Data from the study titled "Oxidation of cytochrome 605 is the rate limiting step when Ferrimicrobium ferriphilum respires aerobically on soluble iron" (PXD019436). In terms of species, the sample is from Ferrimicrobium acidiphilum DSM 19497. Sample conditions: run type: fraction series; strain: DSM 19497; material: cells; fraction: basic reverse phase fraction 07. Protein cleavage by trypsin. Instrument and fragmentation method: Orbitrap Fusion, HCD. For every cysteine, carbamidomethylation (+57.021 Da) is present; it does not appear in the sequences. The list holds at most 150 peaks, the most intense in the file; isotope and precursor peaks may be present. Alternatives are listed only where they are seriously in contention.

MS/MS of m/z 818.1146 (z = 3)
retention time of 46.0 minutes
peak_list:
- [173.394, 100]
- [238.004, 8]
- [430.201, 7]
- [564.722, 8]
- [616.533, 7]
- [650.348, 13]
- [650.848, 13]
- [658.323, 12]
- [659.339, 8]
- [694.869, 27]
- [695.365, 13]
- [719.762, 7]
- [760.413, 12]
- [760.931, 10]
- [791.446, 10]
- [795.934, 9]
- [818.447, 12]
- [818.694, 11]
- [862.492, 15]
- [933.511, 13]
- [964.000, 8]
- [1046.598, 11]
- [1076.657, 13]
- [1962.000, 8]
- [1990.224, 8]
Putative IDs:
1. VPM[Oxidation]NTVPPPALTTALAAFATTPVR: 60%
Measured neutral mass: 2451.322 Da
Annotated peaks:
658.323,b6
791.446,y7
862.492,y8
933.511,y9
1046.598,y10